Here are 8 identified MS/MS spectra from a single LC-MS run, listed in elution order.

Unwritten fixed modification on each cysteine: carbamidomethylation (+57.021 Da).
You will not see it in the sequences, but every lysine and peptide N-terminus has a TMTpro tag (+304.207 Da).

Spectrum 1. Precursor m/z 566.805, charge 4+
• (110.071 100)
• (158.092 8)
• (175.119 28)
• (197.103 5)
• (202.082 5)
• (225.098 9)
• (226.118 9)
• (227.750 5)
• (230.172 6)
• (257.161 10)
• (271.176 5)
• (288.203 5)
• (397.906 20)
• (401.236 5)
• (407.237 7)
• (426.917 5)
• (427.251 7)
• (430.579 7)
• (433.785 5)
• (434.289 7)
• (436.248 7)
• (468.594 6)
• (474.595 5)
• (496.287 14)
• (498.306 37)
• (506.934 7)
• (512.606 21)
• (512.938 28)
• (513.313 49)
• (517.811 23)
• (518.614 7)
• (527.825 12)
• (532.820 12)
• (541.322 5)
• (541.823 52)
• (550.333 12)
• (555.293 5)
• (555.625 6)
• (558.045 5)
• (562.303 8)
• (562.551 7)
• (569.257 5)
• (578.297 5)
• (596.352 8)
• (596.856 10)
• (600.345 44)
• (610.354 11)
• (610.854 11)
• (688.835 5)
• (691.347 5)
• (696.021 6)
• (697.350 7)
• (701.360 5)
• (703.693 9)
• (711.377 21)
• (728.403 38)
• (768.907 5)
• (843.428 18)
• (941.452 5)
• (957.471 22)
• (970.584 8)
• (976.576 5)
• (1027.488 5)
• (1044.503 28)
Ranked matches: {"KEESHSNDQSPQIR at M+1": "99%"}
Modified residues: only the fixed ones
Elemental formula: C82[13C]14H157N25[15N]4O33
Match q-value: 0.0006
Source protein: Echinoderm microtubule-associated protein-like 4 (EML4, Q9HC35)
Protein positions: 129-142
Protein's organism: Homo sapiens
Fragment annotation: {"175.119": "y(1)", "288.203": "y(2)", "513.313": "y(4)", "257.161": "y(4)(2+)", "600.345": "y(5)", "728.403": "y(6)", "843.428": "y(7)", "957.471": "y(8)", "1044.503": "y(9)", "433.785": "b(2)(2+)", "498.306": "b(3)(2+)", "541.823": "b(4)(2+)", "610.354": "b(5)(2+)", "407.237": "b(5)(3+)", "436.248": "b(6)(3+)", "512.606": "b(8)(3+)", "555.293": "b(9)(3+)", "158.092": "y(1)-NH3", "271.176": "y(2)-NH3", "496.287": "y(4)-NH3", "711.377": "y(6)-NH3", "1027.488": "y(9)-NH3", "532.820": "b(4)-H2O(2+)", "562.303": "p-NH3(4+)", "197.103": "int(SH-CO)", "202.082": "int(SN)", "225.098": "int(SH)", "226.118": "int(PQ)", "110.071": "H immonium", "434.289": "b(2)(2+) M+1", "512.938": "b(8)(3+) M+1", "555.625": "b(9)(3+) M+1", "562.551": "p-NH3(4+) M+1", "610.854": "b(5)(2+) M+1"}

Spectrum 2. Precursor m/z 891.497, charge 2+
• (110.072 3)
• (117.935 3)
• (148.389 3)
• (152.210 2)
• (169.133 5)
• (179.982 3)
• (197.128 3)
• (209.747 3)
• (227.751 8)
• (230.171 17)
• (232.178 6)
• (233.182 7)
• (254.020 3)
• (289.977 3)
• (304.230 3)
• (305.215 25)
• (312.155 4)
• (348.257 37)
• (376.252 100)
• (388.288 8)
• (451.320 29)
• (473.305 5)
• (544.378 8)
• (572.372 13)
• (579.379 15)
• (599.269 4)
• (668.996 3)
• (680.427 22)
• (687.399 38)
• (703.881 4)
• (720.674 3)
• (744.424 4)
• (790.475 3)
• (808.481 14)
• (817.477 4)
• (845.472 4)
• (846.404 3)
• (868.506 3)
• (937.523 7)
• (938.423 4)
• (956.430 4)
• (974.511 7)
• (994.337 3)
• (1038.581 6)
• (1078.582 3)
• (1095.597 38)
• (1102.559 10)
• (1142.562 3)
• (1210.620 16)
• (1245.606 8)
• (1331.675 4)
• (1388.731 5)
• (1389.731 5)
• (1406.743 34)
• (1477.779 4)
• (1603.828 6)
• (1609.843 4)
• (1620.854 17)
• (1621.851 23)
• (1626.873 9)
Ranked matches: {"APVN(deam)GTEQTQK": "99%"}
Modified residues: deamidation on N4
Elemental formula: C64[13C]14H130N16[15N]4O26
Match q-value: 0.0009
Source protein: Tight junction protein 1 (TJP1, Q07157)
Protein positions: 1508-1518
Protein's organism: Homo sapiens
Fragment annotation: {"451.320": "y(1)", "579.379": "y(2)", "680.427": "y(3)", "808.481": "y(4)", "937.523": "y(5)", "1038.581": "y(6)", "1095.597": "y(7)", "1210.620": "y(8)", "1406.743": "y(10)", "703.881": "y(10)(2+)", "376.252": "b(1)", "473.305": "b(2)", "572.372": "b(3)", "687.399": "b(4)", "744.424": "b(5)", "845.472": "b(6)", "974.511": "b(7)", "1102.559": "b(8)", "1331.675": "b(10)", "790.475": "y(4)-H2O", "1078.582": "y(7)-NH3", "1388.731": "y(10)-H2O", "1389.731": "y(10)-NH3", "348.257": "a(1)", "544.378": "a(3)", "817.477": "a(6)", "169.133": "int(PV-CO)", "197.128": "int(PV)", "312.155": "int(PVN(deam))", "599.269": "int(PVN(deam)GTE)", "305.215": "cleaved tag"}

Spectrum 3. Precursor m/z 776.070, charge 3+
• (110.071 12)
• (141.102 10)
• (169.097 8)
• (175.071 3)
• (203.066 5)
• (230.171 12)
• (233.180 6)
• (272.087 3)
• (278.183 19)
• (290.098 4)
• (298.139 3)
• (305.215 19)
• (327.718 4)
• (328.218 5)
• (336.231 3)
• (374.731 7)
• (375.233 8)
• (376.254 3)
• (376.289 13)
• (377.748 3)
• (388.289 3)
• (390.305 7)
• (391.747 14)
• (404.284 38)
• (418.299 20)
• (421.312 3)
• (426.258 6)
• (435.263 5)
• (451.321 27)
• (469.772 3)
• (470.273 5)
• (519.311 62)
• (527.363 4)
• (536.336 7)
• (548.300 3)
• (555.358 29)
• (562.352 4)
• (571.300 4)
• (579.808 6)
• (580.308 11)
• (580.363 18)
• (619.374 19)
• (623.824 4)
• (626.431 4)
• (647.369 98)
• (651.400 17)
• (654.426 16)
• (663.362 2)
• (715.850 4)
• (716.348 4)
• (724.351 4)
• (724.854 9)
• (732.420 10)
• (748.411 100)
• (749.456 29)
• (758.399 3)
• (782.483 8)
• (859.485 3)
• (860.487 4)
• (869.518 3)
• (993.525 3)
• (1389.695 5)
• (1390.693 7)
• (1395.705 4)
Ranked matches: {"IHVQSSSDSSDEPAEK at M+2": "99%"}
Modified residues: only the fixed ones
Elemental formula: C85[13C]14H160N22[15N]4O37
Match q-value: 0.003
Source protein: Cotranscriptional regulator ARB2A (ARB2A, Q8WUF8)
Protein positions: 211-226
Protein's organism: Homo sapiens
Fragment annotation: {"451.321": "y(1)", "580.363": "y(2)", "651.400": "y(3)", "374.731": "y(4)(2+)", "418.299": "b(1)", "555.358": "b(2)", "278.183": "b(2)(2+)", "654.426": "b(3)", "327.718": "b(3)(2+)", "782.483": "b(4)", "391.747": "b(4)(2+)", "869.518": "b(5)", "435.263": "b(5)(2+)", "579.808": "b(8)(2+)", "724.351": "b(11)(2+)", "562.352": "y(2)-H2O", "859.485": "y(5)-H2O", "426.258": "b(5)-H2O(2+)", "469.772": "b(6)-H2O(2+)", "571.300": "b(8)-NH3(2+)", "390.305": "a(1)", "527.363": "a(2)", "626.431": "a(3)", "272.087": "int(SSD-H2O)", "290.098": "int(SSD)", "298.139": "int(EPA)", "110.071": "H immonium", "305.215": "cleaved tag", "328.218": "b(3)(2+) M+1", "375.233": "y(4)(2+) M+1", "470.273": "b(6)-H2O(2+) M+1", "580.308": "b(8)(2+) M+1", "724.854": "b(11)(2+) M+1", "860.487": "y(5)-H2O M+1"}

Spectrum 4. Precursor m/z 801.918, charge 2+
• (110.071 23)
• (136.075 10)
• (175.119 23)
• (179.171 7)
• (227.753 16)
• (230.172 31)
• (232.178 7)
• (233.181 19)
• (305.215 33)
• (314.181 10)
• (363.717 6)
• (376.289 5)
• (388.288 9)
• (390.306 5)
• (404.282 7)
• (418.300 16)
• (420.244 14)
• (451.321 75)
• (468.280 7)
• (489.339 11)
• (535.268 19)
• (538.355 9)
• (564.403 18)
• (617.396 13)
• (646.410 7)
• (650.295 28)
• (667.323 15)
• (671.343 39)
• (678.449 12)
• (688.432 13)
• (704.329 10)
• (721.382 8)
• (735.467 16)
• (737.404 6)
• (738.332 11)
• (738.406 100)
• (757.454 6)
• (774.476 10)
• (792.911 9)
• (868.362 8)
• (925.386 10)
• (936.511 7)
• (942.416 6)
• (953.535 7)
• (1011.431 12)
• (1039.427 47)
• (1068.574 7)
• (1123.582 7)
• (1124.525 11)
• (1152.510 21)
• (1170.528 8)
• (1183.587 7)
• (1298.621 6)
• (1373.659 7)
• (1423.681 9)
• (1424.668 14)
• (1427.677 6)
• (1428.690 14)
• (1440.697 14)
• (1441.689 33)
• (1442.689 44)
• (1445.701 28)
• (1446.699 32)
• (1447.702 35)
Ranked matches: {"DDDW(diox)GNIK": "90%"}
Modified residues: dioxidation on W4
Elemental formula: C57[13C]14H109N13[15N]4O24
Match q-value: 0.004
Source protein: Ubiquitin carboxyl-terminal hydrolase 14 (USP14, P54578)
Protein positions: 55-62
Protein's organism: Homo sapiens
Fragment annotation: {"451.321": "y(1)", "564.403": "y(2)", "678.449": "y(3)", "735.467": "y(4)", "953.535": "y(5)", "1183.587": "y(7)", "420.244": "b(1)", "535.268": "b(2)", "650.295": "b(3)", "868.362": "b(4)", "925.386": "b(5)", "1039.427": "b(6)", "1152.510": "b(7)", "936.511": "y(5)-NH3", "1011.431": "a(6)", "792.911": "p-H2O(2+)", "305.215": "cleaved tag"}

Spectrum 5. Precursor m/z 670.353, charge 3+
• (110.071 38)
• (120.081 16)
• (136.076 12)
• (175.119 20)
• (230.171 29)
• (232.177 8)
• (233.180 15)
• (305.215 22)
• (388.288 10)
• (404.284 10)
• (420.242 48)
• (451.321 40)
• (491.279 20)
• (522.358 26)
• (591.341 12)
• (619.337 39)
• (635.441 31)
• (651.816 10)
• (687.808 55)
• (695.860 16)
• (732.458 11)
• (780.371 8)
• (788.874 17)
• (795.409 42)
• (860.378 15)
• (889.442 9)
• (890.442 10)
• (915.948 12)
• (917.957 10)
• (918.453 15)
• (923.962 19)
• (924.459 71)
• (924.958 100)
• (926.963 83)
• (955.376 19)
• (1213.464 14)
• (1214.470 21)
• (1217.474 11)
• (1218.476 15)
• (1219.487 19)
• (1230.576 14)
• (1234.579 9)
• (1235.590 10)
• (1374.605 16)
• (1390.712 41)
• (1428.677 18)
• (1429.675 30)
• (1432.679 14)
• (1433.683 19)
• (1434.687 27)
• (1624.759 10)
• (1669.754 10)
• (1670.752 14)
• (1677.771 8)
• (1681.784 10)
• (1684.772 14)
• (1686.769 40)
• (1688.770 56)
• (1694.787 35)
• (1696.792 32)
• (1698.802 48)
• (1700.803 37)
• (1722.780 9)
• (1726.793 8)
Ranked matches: {"DAQPSFSAEDIAK plus a sodium ion in place of a proton (+21.982 Da), site not determined": "90%"}
Source protein: DNA replication licensing factor MCM3 (MCM3, P25205)
Protein positions: 271-283
Protein's organism: Homo sapiens
Fragment annotation: {"451.321": "y(1)", "522.358": "y(2)", "635.441": "y(3)", "1390.712": "y(10)", "695.860": "y(10)(2+)", "795.409": "y(12)(2+)", "420.242": "b(1)", "491.279": "b(2)", "619.337": "b(3)", "1374.605": "b(10)", "732.458": "y(4)-H2O", "591.341": "a(3)", "120.081": "F immonium", "305.215": "cleaved tag"}

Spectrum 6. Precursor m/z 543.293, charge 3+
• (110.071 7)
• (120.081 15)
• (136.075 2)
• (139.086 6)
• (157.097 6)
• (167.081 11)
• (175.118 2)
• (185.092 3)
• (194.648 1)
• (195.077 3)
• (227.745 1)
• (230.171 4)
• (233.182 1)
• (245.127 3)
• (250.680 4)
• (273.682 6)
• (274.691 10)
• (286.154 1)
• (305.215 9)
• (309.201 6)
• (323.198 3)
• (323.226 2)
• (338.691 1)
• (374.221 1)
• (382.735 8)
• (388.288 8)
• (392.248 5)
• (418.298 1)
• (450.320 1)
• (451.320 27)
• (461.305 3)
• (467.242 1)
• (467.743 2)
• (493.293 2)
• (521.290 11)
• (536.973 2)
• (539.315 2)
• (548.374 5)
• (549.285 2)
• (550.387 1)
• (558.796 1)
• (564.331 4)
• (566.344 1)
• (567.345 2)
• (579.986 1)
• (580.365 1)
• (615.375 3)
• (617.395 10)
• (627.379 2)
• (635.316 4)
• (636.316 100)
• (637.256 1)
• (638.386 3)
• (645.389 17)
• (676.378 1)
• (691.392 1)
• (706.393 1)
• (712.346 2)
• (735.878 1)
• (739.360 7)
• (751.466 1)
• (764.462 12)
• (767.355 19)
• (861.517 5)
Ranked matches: {"SEDMPFS(-h2o)PK": "90%"}
Modified residues: dehydration on S7
Elemental formula: C61[13C]14H116N12[15N]4O21S
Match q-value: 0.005
Source protein: TP53-binding protein 1 (TP53BP1, Q12888)
Protein positions: 259-267
Protein's organism: Homo sapiens
Fragment annotation: {"451.320": "y(1)", "548.374": "y(2)", "274.691": "y(2)(2+)", "617.395": "y(3)", "309.201": "y(3)(2+)", "764.462": "y(4)", "382.735": "y(4)(2+)", "861.517": "y(5)", "392.248": "b(1)", "521.290": "b(2)", "636.316": "b(3)", "767.355": "b(4)", "374.221": "y(4)-NH3(2+)", "493.293": "a(2)", "739.360": "a(4)", "139.086": "int(S(-h2o)P-CO)", "167.081": "int(S(-h2o)P)", "245.127": "int(PF)", "120.081": "F immonium", "305.215": "cleaved tag"}

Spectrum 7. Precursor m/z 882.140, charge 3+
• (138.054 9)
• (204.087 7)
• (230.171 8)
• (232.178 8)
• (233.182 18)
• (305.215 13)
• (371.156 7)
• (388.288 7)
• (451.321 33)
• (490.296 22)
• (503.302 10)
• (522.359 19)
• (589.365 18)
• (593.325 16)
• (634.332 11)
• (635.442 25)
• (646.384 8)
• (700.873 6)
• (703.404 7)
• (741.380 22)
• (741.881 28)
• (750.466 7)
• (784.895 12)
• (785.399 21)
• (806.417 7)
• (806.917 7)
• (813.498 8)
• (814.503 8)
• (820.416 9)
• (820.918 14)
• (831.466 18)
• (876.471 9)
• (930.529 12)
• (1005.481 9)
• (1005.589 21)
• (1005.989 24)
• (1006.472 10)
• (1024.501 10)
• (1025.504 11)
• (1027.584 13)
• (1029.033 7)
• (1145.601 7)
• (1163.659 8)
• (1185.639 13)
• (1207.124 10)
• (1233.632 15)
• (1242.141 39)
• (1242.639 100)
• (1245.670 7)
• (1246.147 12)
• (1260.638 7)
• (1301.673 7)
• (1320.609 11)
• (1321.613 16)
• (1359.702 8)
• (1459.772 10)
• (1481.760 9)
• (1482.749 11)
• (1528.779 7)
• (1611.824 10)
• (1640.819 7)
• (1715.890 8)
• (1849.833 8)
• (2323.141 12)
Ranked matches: {"GQVGGQVSVEVDSAPGTDLAK and a sodium ion in place of a proton (+21.982 Da), position not fixed by the fragments": "90%"}
Source protein: Keratin, type I cytoskeletal 19 (KRT19, P08727)
Protein positions: 227-247
Protein's organism: Homo sapiens
Fragment annotation: {"451.321": "y(1)", "522.359": "y(2)", "635.442": "y(3)", "750.466": "y(4)", "1005.589": "y(7)", "503.302": "y(7)(2+)", "1163.659": "y(9)", "1528.779": "y(12)", "490.296": "b(2)", "589.365": "b(3)", "646.384": "b(4)", "703.404": "b(5)", "831.466": "b(6)", "930.529": "b(7)", "1245.670": "b(10)", "1481.760": "b(12)", "876.471": "p-NH3(3+)", "371.156": "int(PGTD)", "305.215": "cleaved tag"}

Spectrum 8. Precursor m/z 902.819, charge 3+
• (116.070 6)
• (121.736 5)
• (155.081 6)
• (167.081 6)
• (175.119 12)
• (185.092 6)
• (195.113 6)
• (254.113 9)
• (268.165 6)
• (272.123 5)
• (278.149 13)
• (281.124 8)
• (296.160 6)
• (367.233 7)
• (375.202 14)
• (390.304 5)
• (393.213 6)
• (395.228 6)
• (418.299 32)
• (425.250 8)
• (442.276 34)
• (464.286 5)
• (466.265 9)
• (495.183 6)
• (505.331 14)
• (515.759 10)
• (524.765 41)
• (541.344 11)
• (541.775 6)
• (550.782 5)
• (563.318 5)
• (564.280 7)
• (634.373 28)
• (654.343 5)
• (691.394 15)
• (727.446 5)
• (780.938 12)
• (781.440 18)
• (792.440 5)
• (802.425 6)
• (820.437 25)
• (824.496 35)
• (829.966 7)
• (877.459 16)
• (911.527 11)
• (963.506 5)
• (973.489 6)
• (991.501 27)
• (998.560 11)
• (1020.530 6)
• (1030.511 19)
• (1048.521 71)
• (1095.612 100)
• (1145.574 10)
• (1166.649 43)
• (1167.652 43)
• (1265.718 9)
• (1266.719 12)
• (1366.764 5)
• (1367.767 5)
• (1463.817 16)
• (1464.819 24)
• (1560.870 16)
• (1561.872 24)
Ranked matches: {"LSEGEGNGPPPTVAPSSPSVVPVAR at M+1": "99%"}
Modified residues: only the fixed ones
Elemental formula: C112[13C]7H194N30[15N]2O39
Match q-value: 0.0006
Source protein: TBC1 domain family member 2B (TBC1D2B, Q9UPU7)
Protein positions: 457-481
Protein's organism: Homo sapiens
Fragment annotation: {"175.119": "y(1)", "442.276": "y(4)", "541.344": "y(5)", "727.446": "y(7)", "824.496": "y(8)", "911.527": "y(9)", "998.560": "y(10)", "1095.612": "y(11)", "1166.649": "y(12)", "1265.718": "y(13)", "1366.764": "y(14)", "1463.817": "y(15)", "1560.870": "y(16)", "780.938": "y(16)(2+)", "418.299": "b(1)", "505.331": "b(2)", "634.373": "b(3)", "691.394": "b(4)", "820.437": "b(5)", "877.459": "b(6)", "991.501": "b(7)", "1048.521": "b(8)", "1145.574": "b(9)", "425.250": "y(4)-NH3", "802.425": "b(5)-H2O", "973.489": "b(7)-H2O", "1030.511": "b(8)-H2O", "390.304": "a(1)", "792.440": "a(5)", "963.506": "a(7)", "1020.530": "a(8)", "155.081": "int(GP)", "167.081": "int(PS-H2O)", "185.092": "int(PS)", "195.113": "int(PP)", "254.113": "int(PSS-H2O)", "268.165": "int(VAP)", "272.123": "int(PSS)", "278.149": "int(PPT-H2O)", "296.160": "int(PPT)", "367.233": "int(VPVA)", "393.213": "int(PPPT)", "395.228": "int(PPTV)", "466.265": "int(PPTVA)", "563.318": "int(PPPTVA)", "781.440": "y(16)(2+) M+1", "1167.652": "y(12) M+1", "1266.719": "y(13) M+1", "1367.767": "y(14) M+1", "1464.819": "y(15) M+1", "1561.872": "y(16) M+1"}

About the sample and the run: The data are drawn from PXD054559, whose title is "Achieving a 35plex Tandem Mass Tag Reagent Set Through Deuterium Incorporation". Sample source (organism): Homo sapiens. Recorded for this sample: material: cells. Protease: trypsin. Tandem mass spectra were obtained by HCD.